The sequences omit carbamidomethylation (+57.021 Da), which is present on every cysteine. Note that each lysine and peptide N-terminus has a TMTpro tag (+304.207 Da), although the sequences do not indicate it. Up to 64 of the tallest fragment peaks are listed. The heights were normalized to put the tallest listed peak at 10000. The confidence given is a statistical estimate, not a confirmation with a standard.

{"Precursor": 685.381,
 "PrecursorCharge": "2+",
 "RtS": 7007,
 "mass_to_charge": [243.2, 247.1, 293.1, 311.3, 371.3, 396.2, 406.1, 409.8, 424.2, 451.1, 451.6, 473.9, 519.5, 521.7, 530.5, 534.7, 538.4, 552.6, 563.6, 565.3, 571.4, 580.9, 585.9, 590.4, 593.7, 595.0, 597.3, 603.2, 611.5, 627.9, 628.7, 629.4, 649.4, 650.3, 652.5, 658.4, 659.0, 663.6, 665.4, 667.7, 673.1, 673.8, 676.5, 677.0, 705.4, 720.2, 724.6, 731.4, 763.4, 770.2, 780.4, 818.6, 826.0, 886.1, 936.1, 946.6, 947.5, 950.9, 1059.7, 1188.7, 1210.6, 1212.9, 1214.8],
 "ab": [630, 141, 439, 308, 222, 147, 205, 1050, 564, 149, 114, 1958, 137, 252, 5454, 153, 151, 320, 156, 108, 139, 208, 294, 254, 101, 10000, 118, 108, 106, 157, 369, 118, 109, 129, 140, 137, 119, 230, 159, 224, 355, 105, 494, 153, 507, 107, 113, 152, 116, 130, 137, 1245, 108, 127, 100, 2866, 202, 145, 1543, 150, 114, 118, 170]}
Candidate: TLADLQLEY (prob. 0.99)
PTMs: only the fixed ones
Elemental formula: C56[13C]7H101N11[15N]2O20
Monoisotopic mass: 1368.7461 Da
Cleavages seen: 5 of 8
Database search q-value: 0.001
Cleavage: one end was not made by the enzyme
Peak annotations: 946.6 = b6, 473.9 = y8-18^2 or b6^2, 1059.7 = b7, 818.6 = b5, 424.2 = y3, 705.4 = b4, 676.5 = precursor-18^2, 293.1 = y2-18, 311.3 = y2, 590.4 = b3

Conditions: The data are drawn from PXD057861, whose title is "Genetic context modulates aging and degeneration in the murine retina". Sample: Mus musculus. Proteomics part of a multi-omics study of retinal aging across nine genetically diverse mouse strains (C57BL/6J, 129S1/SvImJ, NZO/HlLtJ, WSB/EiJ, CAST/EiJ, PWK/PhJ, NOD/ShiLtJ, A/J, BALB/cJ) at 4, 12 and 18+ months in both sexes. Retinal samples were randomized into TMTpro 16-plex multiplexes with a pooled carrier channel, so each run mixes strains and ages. The sample: material: retina; mixed conditions: nine mouse strains at 4, 12 and 18 months, both sexes, plus pooled carrier channel. Digestion of the proteins employed trypsin. Fragmentation by CID; spectra measured on Orbitrap Eclipse. Fragment m/z values are accurate only to about 0.5.